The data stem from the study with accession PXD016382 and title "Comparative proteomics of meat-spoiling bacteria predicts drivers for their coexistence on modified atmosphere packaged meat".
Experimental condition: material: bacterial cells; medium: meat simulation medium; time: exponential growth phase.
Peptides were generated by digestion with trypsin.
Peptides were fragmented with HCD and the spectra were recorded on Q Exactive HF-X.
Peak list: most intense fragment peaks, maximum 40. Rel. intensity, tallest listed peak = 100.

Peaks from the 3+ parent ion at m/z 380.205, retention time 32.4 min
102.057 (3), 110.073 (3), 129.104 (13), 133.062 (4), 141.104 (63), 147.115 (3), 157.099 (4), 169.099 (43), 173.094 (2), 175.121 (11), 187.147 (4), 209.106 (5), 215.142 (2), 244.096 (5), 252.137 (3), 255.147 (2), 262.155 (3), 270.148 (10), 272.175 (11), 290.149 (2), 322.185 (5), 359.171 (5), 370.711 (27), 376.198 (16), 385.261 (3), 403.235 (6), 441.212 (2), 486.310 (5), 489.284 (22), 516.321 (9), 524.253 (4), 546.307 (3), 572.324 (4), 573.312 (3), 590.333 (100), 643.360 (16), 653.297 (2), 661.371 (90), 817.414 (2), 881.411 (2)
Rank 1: HALSDETLPR
Confidence: 0.90
Molecular formula: C48H79N15O17
Calculated monoisotopic mass: 1137.5778 Da
Backbone bonds with an ion: 7 of 9
Measured neutral mass: 1137.593 Da
Order taken from the database: H1-A2, S4-D5
What each peak is: 175.121 = y1, 272.175 = y2, 385.261 = y3, 486.310 = y4, 817.414 = y7, 209.106 = b2, 524.253 = b5, 653.297 = b6, 255.147 = y2-NH3, 102.057 = Imm-E, 110.073 = Imm-H